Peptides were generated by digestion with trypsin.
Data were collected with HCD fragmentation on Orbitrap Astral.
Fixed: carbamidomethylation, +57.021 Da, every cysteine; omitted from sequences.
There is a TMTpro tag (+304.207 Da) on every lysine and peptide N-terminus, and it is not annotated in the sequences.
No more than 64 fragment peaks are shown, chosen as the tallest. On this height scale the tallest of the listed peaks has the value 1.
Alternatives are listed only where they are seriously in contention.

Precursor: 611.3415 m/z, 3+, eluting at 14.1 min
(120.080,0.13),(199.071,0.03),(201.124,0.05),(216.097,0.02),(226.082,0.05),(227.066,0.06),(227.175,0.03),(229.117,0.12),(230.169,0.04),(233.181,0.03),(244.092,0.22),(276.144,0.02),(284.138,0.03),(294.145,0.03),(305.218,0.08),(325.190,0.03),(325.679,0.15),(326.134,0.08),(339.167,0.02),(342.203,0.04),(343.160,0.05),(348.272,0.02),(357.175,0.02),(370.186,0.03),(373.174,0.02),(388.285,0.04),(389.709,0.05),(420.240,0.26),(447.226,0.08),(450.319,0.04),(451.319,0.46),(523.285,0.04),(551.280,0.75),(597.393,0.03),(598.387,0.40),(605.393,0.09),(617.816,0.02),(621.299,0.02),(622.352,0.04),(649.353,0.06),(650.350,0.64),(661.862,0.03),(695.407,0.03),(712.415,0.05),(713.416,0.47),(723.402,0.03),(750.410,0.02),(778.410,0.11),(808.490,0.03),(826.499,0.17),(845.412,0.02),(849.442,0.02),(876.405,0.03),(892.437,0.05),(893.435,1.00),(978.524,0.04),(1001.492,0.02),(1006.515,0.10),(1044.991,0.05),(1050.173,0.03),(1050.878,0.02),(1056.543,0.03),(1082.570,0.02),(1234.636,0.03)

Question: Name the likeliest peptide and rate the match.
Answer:
1. DMVQDLLDFK [0.99]

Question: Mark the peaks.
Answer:
120.080: imm. F
201.124: internal-DL-CO
216.097: internal-QD-CO
227.175: internal-LL
229.117: internal-DL
244.092: internal-QD
342.203: internal-DLL
343.160: internal-VQD
357.175: internal-QDL
420.240: b(1)+
451.319: y(1)+
523.285: a(2)+
551.280: b(2)+
598.387: y(2)+
622.352: a(3)+
650.350: b(3)+
695.407: y(3)-H2O+
713.416: y(3)+
750.410: a(4)+
778.410: b(4)+
808.490: y(4)-H2O+
826.499: y(4)+
876.405: b(5)-NH3+
893.435: b(5)+
978.524: a(6)+
1006.515: b(6)+
1234.636: b(8)+